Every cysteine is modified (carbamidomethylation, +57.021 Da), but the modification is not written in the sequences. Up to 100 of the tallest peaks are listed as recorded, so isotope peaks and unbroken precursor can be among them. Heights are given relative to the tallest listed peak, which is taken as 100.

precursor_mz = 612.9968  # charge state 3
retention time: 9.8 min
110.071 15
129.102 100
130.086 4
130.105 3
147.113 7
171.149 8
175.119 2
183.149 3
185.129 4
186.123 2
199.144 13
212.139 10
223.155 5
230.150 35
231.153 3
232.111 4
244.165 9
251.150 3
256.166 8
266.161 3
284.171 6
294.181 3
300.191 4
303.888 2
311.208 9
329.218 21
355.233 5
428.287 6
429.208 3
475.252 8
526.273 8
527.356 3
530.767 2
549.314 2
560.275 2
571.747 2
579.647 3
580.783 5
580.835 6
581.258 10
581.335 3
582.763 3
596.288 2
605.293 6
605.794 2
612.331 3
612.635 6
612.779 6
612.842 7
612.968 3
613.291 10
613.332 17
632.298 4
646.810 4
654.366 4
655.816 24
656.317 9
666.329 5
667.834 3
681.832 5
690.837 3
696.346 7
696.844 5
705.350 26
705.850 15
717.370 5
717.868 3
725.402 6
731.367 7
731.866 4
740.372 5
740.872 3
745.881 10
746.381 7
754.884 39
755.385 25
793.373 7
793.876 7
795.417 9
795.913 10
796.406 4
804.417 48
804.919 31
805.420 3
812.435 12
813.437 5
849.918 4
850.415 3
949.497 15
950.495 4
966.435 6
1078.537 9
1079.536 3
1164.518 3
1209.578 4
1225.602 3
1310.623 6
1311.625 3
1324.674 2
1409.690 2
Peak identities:
129.10,y1-H2O
804.42,y15++
754.88,y14++
230.15,b2
804.92,y15++ isotope
705.35,y13++
755.39,y14++ isotope
655.82,y12++
329.22,b3
110.07,immonium H
949.50,y9
705.85,y13++ isotope
199.14,internal-VV
812.44,y8
745.88,y14-H2O++
795.91,y15-NH3++
212.14,b2-H2O
795.42,y8-NH3
311.21,b3-H2O
1078.54,y10
656.32,y12++ isotope
526.27,y5
475.25,y9++
171.15,internal-VV-CO
147.11,y1
746.38,y14-H2O++ isotope
696.35,y13-H2O++
428.29,b4
1310.62,y12
725.40,y7
284.17,y2
605.29,y11++
696.84,y13-H2O++ isotope
813.44,y8 isotope
1209.58,y11
950.50,y9 isotope
654.37,y6
300.19,internal-VVT
646.81,y12-H2O++
130.09,y1-NH3
231.15,b2 isotope
1079.54,y10 isotope
266.16,y2-H2O
1311.63,y12 isotope
805.42,y15++ 2nd isotope
130.11,y1-H2O isotope
527.36,b5
605.79,y11++ isotope
596.29,y11-H2O++
530.77,y10-H2O++
1409.69,y13
186.12,internal-KG
Sequences that fit:
1) TKVVVTMEHSAKGNAHK [very strong]
PTMs: none
Elemental formula: C78H133N25O24S
Calculated monoisotopic mass: 1835.9676 Da
Precursor error: +0.5 ppm
Cleavages seen: 13 of 16
Species: Homo sapiens
Order taken from the database: T1-K2, G13-A15

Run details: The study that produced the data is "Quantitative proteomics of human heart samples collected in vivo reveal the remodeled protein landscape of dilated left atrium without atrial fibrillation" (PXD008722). Organism: Homo sapiens. Experimental condition: material: right atrium biopsy; clinical group: mitral valve regurgitation; fraction: 1. The digest was prepared with trypsin. Spectra from Q Exactive, fragmentation method HCD.